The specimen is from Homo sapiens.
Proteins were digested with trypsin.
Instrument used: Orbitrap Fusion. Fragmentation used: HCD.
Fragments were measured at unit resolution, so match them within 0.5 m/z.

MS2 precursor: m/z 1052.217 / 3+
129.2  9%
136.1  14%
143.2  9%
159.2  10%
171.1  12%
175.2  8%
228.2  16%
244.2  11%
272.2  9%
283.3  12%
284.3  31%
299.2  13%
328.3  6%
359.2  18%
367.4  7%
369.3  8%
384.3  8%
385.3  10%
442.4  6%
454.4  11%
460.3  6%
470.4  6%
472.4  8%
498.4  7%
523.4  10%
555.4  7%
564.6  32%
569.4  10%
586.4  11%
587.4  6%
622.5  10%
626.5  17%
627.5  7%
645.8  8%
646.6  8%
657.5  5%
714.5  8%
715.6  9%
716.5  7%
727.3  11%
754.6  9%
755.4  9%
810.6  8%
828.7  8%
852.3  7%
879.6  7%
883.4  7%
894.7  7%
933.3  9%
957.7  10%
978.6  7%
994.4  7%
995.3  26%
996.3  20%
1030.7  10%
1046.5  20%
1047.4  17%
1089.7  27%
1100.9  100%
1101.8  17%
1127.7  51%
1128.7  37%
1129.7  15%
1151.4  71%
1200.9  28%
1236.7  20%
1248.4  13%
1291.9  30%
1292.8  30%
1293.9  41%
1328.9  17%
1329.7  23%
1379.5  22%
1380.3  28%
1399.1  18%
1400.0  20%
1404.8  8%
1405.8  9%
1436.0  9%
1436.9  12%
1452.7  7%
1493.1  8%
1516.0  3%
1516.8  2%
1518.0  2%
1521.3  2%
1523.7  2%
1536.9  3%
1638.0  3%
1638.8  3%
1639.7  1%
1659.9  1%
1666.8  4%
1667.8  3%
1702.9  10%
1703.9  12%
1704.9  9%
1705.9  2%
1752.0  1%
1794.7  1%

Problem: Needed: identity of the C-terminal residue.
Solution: Arginine, R.

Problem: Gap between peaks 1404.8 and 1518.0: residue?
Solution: Spacing 113.2 -> leucine or isoleucine (L/I), residue mass 113.1.

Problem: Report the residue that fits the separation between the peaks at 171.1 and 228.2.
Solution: With a residue mass of 57.0, glycine (G) matches the gap of 57.1.

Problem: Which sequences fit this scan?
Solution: GLGMTLSYLFREPATINYPFEKGPLSPR - 99%

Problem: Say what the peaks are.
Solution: imm Y (136.1), a2 (143.2), b2 (171.1), y1 (175.2), b3 (228.2), y2 (272.2), y3 or b4 (359.2), y4-18 (454.4), b5 (460.3), y4 (472.4), b6-18 (555.4), y10^2 (564.6), y5 (569.4), y6 (626.5), y6 isotope (627.5), y11^2 (645.8), y7 (754.6), y8 (883.4), b27^3 (994.4), y9 (1030.7), prec-18^3 (1046.5), y10 (1127.7), y10 isotope (1128.7), y21^2 (1248.4), y22^2 (1291.9), b23^2 (1293.9), y24^2 or b25^2 (1399.1), y12 (1404.8), y26^2 (1493.1), y13 (1518.0), b14 (1536.9), b15 (1638.0), b15 isotope (1638.8)

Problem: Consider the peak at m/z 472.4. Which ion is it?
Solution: Ion: y4. m/z: 472.4. Corresponds to the last 4 residues (LSPR), charge 1+.

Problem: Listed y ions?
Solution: y1, y2, y4, y5, y6, y7, y8, y9, y10, y11, y12, y13, y21, y22 and y26.

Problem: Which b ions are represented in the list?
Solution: b2, b3, b5, b14, b15, b23 and b27.

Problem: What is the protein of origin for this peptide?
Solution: NADH dehydrogenase [ubiquinone] iron-sulfur protein 8, mitochondrial (NDUFS8, O00217), residues 67 to 94.